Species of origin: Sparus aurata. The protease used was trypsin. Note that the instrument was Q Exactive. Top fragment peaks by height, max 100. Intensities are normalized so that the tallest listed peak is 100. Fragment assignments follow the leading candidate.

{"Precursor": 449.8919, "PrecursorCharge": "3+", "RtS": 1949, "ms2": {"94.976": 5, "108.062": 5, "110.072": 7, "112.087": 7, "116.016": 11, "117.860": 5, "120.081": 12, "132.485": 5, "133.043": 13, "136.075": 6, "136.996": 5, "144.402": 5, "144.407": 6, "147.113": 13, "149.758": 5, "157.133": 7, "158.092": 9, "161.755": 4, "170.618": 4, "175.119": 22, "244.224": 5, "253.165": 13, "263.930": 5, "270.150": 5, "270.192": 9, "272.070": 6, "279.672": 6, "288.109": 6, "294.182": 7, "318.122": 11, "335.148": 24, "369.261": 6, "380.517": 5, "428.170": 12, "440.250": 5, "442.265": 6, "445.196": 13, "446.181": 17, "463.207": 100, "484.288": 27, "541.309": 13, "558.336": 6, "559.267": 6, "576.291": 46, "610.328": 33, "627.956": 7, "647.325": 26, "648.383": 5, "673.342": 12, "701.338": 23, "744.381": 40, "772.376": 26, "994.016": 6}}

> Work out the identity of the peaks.
y1+ at 175.119; y2+ at 335.148; y3+ at 463.207; y4+ at 576.291; y5+ at 647.325; b2+ at 270.192; b3+ at 369.261; b4+ at 484.288; b5+ at 541.309; b6+ at 701.338; b7+ at 772.376; y1-NH3+ at 158.092; y2-NH3+ at 318.122; y3-H2O+ at 445.196; y3-NH3+ at 446.181; y4-NH3+ at 559.267; b2-NH3+ at 253.165; a6+ at 673.342; a7+ at 744.381; imm(R-NH3) at 112.087; imm(C(cam)) at 133.043

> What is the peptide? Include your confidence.
1. IRVN(deam)GC(cam)AIQC(cam)R, near certain, 99%

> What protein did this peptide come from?
Pyruvate carboxylase (PC, A0A671YZ76), residues 374 to 384.

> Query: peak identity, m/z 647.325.
Ion y5+ is the peak at m/z 647.325: the last 5 residues (AIQCR), charge 1+.

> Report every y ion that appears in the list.
y1, y2, y3, y4 and y5.